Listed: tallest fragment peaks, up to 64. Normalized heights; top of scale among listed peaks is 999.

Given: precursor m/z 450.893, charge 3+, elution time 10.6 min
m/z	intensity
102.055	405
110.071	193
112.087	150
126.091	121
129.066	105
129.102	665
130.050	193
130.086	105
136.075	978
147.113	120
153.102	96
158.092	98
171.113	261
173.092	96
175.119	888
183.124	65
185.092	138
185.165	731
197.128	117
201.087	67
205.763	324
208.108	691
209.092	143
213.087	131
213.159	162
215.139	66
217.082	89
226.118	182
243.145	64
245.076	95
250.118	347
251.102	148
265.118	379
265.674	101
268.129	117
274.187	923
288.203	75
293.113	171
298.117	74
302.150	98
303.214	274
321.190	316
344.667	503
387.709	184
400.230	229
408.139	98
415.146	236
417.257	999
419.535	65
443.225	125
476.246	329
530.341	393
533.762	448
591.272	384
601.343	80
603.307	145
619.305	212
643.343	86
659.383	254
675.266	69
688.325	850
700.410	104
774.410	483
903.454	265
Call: [Acetyl]-NKYEDEINKR - 85%
Calculated monoisotopic mass: 1349.6575 Da
Explained intensity: 41%
Residues the ladder does not order: N1-K2
Matched peaks:
mz,ion
417.257,y3
136.075,imm Y
175.119,y1
774.410,y6
533.762,y8++
102.055,imm E
530.341,y4
321.190,y5-H2O++
303.214,y2
903.454,y7
659.383,y5
400.230,y3-NH3
387.709,y6++
112.087,imm R-NH3
443.225,y7-H2O++
268.129,b2-NH3
129.066,a1
265.674,y4++
408.139,internal YED
158.092,y1-NH3
675.266,b5-NH3

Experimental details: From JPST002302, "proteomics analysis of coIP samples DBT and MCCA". The sample was obtained from Mus musculus. Recorded for this sample: genotype: wild type; treatment: IgG control pull-down. Proteolysis was carried out with trypsin. Run on Q Exactive, fragmented with HCD.